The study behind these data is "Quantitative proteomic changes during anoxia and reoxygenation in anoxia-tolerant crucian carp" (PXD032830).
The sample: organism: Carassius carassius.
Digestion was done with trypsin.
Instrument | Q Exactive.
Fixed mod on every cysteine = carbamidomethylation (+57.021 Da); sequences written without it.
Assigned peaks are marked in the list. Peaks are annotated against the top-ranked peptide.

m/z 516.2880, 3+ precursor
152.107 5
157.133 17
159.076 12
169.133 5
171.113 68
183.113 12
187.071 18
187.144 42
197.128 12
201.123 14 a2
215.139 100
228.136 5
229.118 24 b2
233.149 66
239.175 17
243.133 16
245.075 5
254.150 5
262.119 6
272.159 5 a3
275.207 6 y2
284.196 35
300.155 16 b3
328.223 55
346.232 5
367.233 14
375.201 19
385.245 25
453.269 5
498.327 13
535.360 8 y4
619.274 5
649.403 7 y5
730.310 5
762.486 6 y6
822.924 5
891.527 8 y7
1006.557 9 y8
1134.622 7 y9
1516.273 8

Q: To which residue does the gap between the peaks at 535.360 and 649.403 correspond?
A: Observed 114.043, residue mass 114.043, matched to asparagine (N).

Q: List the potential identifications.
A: IDALQDEINFLKK
Conf.: very strong, 99%

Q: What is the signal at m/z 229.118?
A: m/z 229.118 = b2; the first 2 residues (ID), charge 1+.

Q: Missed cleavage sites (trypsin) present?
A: 1, namely after K12.

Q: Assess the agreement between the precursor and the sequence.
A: That is an error of +1.2 ppm, since the calculated m/z is 516.2874.

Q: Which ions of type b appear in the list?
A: b2 and b3.